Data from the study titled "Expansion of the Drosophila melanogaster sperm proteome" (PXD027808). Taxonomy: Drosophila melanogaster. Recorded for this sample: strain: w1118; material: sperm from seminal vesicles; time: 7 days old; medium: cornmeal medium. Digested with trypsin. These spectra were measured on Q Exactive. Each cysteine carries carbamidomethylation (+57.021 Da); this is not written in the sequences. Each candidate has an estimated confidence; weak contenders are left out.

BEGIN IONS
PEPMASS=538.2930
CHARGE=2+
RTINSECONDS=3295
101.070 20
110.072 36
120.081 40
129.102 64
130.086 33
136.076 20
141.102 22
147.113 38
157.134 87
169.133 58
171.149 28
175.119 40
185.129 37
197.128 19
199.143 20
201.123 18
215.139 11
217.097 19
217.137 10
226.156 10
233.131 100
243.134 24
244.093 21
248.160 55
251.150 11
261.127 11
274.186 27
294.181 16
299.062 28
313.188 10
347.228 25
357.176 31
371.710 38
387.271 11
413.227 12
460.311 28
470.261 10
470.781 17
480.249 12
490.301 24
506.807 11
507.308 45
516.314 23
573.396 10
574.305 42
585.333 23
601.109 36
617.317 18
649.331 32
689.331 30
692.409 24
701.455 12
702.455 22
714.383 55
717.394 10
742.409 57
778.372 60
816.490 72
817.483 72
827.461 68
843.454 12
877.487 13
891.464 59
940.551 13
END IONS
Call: AIIEM(ox)DLVR (confidence 99%)
Modifications: oxidation on M5; Error: -2.7 ppm; Explained intensity: 28%; Protein match: IP10558p (Dmel\CG13501, Q9W2A3); Precursor neutral mass: 1074.571 Da; Order not fixed by the main ion series: A1-I2, M5-D6
Fragment annotation: {"a2": 157.134, "y1": 175.119, "b2": 185.129, "y2": 274.186, "y3": 387.271, "y5-64": 585.333, "y5": 649.331, "b6": 689.331, "y6-64": 714.383, "y6": 778.372, "y7-64": 827.461, "y7": 891.464, "y8-64": 940.551}
Likely interfering peptide: M(ox)IDQLLVTK (2+), giving y1 147.113, y2 248.160, b2 261.127, y3 347.228, y4 460.311, y5 573.396, y6 701.455